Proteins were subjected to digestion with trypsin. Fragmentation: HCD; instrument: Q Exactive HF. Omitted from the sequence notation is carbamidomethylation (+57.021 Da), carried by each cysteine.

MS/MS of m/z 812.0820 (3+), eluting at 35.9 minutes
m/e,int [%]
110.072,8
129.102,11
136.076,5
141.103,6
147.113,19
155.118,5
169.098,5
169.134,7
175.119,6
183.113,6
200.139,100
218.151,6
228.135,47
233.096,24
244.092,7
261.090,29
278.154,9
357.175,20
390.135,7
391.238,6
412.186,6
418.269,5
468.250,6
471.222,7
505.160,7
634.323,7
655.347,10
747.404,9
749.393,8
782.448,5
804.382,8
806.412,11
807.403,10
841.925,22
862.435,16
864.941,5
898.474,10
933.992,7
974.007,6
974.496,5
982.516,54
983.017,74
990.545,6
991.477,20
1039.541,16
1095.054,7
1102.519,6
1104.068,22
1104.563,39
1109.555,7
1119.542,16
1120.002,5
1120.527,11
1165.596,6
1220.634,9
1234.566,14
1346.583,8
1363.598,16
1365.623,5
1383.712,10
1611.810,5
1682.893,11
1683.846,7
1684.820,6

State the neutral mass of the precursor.
M = (m/z − 1.00728) × 3 = 2433.224 Da.

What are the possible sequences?
#1 NIENPAIADIYTEHAHQVTVAK (0.99)

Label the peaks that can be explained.
H immonium 110.07 | y1-H2O 129.10 | Y immonium 136.08 | PA-CO internal 141.10 | y1 147.11 | PA internal 169.10 | a2 200.14 | y2 218.15 | b2 228.14 | EN internal 244.09 | b3 357.18 | ENPA internal 412.19 | y4 418.27 | PAIAD internal 468.25 | b4 471.22 | y7 782.45 | y14(2+) 806.41 | y15(2+) 841.93 | y16(2+) 898.47 | y17(2+) 933.99 | y18-NH3(2+) 974.01 | y18(2+) 982.52 | y18(2+) M+1 983.02 | y9 990.55 | y19(2+) 1039.54 | y20-H2O(2+) 1095.05 | y20(2+) 1104.07 | y20(2+) M+1 1104.56 | y11 1220.63 | y12 1383.71 | y14 1611.81
Probable co-eluting peptide: MEEDQEDLNELMK, charge 2, m/z 812.35; its peaks: b2 261.09 | y2 278.15 | b3 390.14 | y3 391.24 | b4 505.16 | y5 634.32 | y6 747.40 | y7 862.44 | y8 991.48 | y9 1119.54 | y10 1234.57 | y11 1363.60